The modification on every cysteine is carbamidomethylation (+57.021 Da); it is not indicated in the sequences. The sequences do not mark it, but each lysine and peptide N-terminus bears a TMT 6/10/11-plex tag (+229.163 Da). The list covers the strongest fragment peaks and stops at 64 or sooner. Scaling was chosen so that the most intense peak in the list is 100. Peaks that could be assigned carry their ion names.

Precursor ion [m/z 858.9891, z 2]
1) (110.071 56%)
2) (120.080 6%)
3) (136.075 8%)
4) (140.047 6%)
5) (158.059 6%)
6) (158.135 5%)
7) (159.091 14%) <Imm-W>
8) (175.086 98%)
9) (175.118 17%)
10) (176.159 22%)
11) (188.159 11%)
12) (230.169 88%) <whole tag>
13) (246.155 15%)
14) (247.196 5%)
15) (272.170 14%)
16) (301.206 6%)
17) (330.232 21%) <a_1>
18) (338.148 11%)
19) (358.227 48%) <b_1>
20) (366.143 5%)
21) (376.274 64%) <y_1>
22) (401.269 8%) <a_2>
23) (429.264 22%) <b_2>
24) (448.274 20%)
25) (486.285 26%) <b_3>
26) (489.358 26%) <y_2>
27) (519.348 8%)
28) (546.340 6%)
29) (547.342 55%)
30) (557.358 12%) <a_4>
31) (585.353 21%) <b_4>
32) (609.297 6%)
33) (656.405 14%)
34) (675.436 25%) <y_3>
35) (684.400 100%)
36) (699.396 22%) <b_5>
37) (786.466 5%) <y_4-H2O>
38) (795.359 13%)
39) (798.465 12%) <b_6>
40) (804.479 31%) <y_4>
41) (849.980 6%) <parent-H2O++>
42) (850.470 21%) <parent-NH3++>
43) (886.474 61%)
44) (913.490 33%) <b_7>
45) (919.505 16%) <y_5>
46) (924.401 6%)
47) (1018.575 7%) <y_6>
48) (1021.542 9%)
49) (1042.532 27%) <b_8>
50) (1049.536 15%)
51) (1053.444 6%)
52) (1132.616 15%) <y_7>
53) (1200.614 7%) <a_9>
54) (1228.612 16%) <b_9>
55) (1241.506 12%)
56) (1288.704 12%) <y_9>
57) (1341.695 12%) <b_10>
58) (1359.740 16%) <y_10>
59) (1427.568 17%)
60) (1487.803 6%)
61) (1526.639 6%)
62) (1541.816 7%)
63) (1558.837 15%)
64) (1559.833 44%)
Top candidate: QAGVNVDEWIK
Match confidence: 99%
Modified residues: only the fixed ones; Theoretical neutral mass: 1715.9612 Da; Share of listed intensity explained: 47%; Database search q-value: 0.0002; From protein: FCH and double SH3 domains protein 2 (NEMVEDRAFT_v1g244097, A7SBA8); Location: 449-459; Organism: Nematostella vectensis

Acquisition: Material from Nematostella vectensis was analysed. Experimental condition: material: decellularized mesoglea (extracellular matrix). Digestion was done with trypsin. Spectra were acquired on Q Exactive.